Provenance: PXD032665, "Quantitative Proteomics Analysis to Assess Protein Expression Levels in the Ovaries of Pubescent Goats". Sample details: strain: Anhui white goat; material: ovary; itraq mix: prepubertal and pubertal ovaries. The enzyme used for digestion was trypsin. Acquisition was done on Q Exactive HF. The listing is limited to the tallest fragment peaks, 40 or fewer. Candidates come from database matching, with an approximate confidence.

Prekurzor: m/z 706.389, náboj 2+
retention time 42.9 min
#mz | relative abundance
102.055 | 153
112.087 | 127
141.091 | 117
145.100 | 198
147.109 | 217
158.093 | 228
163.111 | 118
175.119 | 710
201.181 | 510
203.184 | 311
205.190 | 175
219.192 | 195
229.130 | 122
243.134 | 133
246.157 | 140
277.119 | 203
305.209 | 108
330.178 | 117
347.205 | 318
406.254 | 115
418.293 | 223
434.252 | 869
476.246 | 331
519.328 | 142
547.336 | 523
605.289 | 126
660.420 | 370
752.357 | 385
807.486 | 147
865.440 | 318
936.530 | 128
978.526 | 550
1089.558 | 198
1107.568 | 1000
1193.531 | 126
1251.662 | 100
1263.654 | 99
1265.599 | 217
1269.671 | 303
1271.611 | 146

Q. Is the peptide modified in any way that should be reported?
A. Yes, the peptide has an iTRAQ 8-plex tag on the N-terminus.

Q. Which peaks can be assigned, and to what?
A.
* 175.12 = y1 +R
* 246.16 = y2 +A
* 347.21 = y3 +T
* 476.25 = y4 +E
* 605.29 = y5 +E
* 752.36 = y6 +F
* 865.44 = y7 +I
* 978.53 = y8 +L
* 434.25 = b1 +[+304.2054]-E
* 547.34 = b2 +L
* 660.42 = b3 +I
* 807.49 = b4 +F
* 936.53 = b5 +E
* 158.09 = y1-NH3
* 229.13 = y2-NH3
* 330.18 = y3-NH3
* 406.25 = a1
* 277.12 = int. FE
* 102.06 = immonium E
* 112.09 = immonium R-NH3

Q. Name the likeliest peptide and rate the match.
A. [+304.2054]-ELIFEETAR
Assignment confidence: firm
Other possibilities: none

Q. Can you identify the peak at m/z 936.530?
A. m/z 936.530 corresponds to b5, i.e. the first 5 residues (ELIFE), charge 1+.

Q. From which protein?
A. Mitogen-activated protein kinase (MAPK1, A0A452DK70), residues 381 to 389; number of other genes with the same peptide: 3.